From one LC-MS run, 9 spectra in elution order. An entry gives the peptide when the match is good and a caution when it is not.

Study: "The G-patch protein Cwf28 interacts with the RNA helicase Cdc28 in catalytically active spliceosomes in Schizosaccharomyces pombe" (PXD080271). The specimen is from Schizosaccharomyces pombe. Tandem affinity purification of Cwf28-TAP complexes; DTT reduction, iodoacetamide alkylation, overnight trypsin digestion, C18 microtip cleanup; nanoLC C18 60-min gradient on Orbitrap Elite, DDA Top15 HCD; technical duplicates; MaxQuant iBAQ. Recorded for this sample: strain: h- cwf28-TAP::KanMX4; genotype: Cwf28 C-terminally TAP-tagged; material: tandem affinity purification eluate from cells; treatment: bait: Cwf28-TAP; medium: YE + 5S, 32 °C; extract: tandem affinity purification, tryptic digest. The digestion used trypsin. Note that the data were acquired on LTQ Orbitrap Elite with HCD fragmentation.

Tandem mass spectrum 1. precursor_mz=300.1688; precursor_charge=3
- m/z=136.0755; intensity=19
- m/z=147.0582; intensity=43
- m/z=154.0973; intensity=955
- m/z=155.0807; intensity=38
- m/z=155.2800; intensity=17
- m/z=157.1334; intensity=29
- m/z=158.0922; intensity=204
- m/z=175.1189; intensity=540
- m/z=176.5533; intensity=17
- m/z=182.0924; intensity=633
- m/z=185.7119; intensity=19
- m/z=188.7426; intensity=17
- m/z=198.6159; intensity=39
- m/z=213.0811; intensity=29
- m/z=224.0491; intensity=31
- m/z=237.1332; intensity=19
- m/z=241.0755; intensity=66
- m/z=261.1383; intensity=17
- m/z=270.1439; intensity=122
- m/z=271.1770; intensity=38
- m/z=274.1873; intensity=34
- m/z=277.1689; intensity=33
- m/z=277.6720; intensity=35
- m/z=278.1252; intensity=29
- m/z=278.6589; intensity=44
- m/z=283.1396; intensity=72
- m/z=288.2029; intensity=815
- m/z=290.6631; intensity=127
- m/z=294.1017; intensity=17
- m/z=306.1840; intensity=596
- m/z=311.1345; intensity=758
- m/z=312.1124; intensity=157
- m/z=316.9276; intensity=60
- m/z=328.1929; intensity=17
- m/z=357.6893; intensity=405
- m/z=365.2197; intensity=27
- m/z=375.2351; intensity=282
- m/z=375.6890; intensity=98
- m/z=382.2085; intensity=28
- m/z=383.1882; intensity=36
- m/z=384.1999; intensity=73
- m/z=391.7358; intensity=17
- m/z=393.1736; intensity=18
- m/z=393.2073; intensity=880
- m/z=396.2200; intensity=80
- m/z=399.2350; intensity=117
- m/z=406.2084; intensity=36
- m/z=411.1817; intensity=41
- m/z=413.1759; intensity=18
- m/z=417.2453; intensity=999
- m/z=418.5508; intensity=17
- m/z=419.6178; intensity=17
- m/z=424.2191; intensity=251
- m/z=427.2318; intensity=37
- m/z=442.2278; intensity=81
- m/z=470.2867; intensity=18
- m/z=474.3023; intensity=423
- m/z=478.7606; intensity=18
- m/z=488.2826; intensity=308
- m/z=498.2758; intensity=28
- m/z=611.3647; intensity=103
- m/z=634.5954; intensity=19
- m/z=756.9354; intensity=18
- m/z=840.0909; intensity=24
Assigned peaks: nothing assigned
Possible identities: unknown

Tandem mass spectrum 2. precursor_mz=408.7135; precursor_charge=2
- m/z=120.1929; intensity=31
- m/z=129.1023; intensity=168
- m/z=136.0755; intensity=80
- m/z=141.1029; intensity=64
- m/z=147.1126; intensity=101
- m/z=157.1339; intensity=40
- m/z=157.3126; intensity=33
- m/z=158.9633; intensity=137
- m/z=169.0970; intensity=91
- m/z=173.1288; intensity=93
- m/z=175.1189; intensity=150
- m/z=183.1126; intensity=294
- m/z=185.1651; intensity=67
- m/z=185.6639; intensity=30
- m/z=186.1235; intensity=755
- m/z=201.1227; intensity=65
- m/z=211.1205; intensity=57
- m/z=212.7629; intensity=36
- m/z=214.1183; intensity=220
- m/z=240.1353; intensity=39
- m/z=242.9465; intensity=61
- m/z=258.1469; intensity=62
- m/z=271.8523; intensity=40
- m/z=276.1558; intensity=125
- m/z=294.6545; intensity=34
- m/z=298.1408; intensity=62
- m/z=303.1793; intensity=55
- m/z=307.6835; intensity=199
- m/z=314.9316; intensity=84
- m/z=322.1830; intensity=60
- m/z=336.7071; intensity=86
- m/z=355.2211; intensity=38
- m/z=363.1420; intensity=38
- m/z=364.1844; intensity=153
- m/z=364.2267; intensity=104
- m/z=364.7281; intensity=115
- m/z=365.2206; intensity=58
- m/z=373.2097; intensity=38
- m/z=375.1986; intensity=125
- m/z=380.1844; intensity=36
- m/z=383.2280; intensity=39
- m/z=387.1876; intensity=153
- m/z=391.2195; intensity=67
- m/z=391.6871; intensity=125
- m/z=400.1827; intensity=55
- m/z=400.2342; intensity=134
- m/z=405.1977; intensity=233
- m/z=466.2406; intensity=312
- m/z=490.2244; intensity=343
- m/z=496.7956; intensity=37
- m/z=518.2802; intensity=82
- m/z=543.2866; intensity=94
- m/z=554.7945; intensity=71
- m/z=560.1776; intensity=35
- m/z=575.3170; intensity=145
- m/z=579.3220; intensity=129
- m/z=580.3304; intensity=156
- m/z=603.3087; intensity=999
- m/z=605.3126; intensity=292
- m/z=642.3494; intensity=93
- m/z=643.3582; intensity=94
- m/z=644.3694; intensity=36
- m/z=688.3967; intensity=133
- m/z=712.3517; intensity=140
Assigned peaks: 175.1189 [y1] | 186.1235 [a2] | 214.1183 [b2] | 375.1986 [y3] | 490.2244 [y4] | 603.3087 [y5]
Possible identities:
1) NVIDAER: 0.60
2) none of these: 0.40

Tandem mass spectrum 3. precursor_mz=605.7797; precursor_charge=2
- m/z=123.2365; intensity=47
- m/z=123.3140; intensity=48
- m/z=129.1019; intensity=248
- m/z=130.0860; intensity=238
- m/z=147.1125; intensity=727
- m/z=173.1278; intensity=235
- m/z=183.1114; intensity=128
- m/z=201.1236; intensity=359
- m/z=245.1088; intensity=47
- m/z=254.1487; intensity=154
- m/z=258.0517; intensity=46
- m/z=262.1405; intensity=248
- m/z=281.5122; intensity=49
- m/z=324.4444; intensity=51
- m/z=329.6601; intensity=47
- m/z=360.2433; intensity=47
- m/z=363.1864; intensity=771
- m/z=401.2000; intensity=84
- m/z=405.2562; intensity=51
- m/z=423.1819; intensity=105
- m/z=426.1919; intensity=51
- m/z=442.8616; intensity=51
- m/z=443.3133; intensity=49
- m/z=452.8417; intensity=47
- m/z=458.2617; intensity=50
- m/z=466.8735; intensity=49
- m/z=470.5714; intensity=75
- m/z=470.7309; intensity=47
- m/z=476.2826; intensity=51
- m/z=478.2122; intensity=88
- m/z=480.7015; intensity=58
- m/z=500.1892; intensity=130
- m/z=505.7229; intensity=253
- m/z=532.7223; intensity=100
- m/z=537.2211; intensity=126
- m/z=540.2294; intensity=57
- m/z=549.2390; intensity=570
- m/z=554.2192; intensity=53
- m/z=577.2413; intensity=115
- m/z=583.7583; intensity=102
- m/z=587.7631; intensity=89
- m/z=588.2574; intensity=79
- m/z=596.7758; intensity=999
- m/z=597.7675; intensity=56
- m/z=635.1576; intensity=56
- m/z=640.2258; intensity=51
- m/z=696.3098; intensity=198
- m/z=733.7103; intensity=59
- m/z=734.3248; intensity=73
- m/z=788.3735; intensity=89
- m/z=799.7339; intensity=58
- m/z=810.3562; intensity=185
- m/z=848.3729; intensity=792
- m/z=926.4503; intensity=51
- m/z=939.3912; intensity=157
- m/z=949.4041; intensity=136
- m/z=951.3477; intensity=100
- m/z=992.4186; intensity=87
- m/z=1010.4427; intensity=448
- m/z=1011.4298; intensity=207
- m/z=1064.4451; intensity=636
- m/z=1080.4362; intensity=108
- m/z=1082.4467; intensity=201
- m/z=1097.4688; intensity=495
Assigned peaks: nothing assigned
Possible identities: no peptide assigned

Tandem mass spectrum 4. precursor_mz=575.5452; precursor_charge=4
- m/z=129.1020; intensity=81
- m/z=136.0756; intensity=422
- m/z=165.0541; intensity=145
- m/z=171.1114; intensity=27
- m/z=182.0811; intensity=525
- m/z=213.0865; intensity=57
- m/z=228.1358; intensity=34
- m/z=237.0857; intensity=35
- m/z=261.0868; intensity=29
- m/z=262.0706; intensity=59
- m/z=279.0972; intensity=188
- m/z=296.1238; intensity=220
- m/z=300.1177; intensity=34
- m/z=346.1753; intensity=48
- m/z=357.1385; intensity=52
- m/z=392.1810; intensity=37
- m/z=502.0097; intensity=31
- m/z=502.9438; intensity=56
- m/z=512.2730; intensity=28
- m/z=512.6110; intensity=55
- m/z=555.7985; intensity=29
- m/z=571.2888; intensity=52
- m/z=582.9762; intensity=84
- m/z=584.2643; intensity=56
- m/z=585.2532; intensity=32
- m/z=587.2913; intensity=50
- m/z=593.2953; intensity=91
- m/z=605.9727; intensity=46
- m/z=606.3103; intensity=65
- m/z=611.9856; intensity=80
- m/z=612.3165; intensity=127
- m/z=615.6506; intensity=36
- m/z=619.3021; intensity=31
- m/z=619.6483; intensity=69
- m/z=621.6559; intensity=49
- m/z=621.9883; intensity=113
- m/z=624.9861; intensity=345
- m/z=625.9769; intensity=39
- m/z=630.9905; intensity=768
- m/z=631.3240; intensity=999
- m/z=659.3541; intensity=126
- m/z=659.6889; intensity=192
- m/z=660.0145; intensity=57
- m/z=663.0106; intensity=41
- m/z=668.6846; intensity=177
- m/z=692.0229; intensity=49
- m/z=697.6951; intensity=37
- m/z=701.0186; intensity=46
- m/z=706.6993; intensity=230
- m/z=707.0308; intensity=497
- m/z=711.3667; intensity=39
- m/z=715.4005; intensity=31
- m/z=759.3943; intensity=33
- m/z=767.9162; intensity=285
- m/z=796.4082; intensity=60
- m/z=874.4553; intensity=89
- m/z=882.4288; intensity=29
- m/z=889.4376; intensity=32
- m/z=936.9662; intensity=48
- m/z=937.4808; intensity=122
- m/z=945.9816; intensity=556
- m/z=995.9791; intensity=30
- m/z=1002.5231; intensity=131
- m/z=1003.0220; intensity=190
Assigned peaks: nothing assigned
Possible identities: no reliable match

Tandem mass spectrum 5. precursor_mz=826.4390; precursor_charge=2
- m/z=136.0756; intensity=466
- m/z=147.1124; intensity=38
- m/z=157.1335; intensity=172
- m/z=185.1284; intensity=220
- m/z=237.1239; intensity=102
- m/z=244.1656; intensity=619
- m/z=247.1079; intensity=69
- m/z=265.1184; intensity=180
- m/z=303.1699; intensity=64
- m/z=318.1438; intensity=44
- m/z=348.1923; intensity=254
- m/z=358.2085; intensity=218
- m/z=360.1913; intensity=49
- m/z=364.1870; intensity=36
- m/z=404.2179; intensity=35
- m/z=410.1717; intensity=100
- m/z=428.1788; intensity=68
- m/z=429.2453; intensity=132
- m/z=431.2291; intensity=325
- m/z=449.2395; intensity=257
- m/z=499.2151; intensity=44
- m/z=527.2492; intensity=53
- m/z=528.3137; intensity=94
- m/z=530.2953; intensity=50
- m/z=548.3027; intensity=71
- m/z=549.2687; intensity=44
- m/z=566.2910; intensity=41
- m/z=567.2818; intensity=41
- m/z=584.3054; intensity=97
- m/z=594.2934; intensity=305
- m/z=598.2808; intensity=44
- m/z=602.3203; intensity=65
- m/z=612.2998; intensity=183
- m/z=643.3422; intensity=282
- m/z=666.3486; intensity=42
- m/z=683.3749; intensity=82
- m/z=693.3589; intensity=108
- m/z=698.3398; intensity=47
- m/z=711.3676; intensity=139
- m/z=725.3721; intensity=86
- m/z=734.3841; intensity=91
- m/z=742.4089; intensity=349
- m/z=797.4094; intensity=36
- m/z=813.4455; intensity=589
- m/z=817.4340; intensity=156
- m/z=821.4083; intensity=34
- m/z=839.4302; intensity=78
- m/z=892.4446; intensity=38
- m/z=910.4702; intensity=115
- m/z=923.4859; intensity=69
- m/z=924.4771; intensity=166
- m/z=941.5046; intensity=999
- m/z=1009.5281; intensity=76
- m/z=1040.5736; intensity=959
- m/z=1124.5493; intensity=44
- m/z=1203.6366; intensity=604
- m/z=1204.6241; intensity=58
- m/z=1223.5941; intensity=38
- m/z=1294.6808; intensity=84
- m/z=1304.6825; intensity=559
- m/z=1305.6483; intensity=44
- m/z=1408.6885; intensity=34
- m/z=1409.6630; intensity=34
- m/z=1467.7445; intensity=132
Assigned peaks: 136.0756 [immonium Y] | 147.1124 [y1] | 157.1335 [a2] | 185.1284 [b2] | 237.1239 [internal YT-CO] | 244.1656 [y2] | 247.1079 [internal YT-H2O] | 265.1184 [internal YT] | 348.1923 [b3] | 358.2085 [y3] | 364.1870 [internal TYV] | 410.1717 [internal YTY-H2O] | 428.1788 [internal YTY] | 429.2453 [y4] | 431.2291 [b4-H2O] | 449.2395 [b4] | 527.2492 [internal YTYV] | 528.3137 [y5] | 584.3054 [a5] | 594.2934 [b5-H2O] | 602.3203 [y11++] | 612.2998 [b5] | 643.3422 [y6] | 683.3749 [a6] | 693.3589 [b6-H2O] | 711.3676 [b6] | 734.3841 [y13++] | 742.4089 [y7] | 813.4455 [y8] | 817.4340 [prec-H2O++] | 839.4302 [b7] | 910.4702 [b8] | 923.4859 [y9-H2O] | 924.4771 [y9-NH3] | 941.5046 [y9] | 1009.5281 [b9] | 1040.5736 [y10] | 1203.6366 [y11] | 1304.6825 [y12] | 1467.7445 [y13]
Possible identities:
1) ALYTYVQAVDVANPK: 0.99
Elemental formula: C76H118N18O23

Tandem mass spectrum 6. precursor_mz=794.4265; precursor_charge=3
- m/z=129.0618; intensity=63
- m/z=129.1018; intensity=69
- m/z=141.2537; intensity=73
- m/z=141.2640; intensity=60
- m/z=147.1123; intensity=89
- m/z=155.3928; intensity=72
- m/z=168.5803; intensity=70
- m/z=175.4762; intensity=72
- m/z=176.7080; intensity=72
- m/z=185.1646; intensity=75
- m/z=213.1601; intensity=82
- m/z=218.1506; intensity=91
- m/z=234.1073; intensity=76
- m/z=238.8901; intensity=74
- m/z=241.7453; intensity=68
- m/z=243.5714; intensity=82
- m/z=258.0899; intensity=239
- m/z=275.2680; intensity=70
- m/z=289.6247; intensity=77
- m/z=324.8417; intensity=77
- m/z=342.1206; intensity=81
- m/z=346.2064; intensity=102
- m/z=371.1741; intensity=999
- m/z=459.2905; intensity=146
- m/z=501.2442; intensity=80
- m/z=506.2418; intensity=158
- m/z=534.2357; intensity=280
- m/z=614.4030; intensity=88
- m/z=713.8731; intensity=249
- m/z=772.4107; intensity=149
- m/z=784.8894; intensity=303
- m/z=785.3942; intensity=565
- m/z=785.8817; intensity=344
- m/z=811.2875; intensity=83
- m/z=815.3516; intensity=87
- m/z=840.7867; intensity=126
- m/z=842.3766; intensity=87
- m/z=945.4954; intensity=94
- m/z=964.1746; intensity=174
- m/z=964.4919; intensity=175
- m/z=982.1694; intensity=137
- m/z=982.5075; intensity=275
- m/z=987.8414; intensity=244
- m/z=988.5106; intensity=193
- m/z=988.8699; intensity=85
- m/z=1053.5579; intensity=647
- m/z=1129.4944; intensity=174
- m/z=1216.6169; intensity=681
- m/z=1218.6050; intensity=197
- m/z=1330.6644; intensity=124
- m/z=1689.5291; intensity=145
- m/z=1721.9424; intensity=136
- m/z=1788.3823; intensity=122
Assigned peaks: nothing assigned
Possible identities: no reliable match

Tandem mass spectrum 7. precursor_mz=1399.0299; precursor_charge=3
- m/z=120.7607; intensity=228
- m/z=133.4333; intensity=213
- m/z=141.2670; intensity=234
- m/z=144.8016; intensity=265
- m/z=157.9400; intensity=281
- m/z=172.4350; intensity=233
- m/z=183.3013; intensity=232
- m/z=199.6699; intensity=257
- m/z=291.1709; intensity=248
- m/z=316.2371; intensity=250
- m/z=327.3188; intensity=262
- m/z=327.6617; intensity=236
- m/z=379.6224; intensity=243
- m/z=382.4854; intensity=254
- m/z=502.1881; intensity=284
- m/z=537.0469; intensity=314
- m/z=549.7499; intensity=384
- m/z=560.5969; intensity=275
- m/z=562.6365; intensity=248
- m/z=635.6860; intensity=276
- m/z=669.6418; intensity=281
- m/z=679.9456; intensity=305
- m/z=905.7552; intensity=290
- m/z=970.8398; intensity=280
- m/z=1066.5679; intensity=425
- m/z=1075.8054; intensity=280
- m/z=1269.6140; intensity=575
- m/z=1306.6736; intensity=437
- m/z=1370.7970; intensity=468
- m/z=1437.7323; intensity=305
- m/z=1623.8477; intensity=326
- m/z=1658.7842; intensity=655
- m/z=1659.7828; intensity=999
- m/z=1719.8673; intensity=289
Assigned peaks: nothing assigned
Possible identities: unknown

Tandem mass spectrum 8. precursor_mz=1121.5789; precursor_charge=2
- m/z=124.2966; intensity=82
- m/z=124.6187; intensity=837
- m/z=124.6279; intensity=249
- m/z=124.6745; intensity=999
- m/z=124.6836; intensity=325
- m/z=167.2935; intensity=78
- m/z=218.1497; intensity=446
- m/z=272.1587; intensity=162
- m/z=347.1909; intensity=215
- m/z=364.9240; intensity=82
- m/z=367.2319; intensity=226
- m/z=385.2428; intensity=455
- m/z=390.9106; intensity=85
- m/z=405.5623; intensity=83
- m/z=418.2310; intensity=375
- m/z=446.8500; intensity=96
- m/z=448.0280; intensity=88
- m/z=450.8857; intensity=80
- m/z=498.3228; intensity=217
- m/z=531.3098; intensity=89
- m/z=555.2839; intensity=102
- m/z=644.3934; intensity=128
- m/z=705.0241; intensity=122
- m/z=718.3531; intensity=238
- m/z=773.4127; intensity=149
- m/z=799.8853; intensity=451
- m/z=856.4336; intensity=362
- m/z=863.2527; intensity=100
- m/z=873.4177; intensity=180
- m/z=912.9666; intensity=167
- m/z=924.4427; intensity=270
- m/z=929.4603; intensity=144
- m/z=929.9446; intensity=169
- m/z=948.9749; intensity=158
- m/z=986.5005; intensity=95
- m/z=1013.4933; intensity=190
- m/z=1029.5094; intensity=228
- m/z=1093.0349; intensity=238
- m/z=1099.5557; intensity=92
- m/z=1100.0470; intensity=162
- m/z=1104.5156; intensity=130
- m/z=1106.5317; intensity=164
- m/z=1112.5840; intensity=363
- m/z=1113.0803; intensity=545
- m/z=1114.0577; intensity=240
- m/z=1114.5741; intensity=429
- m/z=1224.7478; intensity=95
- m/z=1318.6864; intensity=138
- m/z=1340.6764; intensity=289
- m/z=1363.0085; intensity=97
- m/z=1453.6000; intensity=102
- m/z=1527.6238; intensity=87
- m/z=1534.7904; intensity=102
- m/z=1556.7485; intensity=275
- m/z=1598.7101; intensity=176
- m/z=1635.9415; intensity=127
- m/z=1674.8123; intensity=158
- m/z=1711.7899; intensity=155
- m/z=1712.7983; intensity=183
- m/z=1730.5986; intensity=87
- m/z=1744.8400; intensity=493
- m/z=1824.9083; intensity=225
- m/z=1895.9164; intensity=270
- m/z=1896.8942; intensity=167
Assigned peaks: nothing assigned
Possible identities: no reliable match

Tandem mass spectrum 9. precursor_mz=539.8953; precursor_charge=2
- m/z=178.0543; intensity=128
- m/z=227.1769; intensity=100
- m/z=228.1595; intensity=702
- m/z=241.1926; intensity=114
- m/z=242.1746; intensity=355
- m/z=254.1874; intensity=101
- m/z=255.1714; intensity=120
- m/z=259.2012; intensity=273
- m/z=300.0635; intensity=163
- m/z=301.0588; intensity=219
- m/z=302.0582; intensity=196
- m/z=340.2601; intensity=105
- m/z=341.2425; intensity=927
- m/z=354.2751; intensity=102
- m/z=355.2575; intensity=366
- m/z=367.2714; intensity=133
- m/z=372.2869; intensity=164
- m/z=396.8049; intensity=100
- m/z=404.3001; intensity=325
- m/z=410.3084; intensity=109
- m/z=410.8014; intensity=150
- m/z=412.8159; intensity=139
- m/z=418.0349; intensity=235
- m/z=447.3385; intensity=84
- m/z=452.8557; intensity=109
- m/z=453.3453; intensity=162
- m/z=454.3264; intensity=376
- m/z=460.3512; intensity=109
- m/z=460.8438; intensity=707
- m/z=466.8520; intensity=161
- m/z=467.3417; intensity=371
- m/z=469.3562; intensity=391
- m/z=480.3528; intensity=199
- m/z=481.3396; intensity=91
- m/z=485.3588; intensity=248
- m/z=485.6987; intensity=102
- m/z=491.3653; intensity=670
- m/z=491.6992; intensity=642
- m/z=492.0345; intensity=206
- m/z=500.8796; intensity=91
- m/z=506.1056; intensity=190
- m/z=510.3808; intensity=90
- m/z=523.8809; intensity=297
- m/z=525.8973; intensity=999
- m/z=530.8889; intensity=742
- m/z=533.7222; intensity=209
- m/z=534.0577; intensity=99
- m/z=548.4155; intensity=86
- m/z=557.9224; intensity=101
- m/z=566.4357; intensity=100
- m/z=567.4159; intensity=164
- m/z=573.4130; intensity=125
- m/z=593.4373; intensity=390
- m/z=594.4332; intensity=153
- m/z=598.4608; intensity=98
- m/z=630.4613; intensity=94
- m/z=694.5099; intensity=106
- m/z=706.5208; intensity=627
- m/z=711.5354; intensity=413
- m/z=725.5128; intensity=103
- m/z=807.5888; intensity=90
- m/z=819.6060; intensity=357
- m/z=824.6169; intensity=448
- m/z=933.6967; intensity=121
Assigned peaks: nothing assigned
Possible identities: no reliable match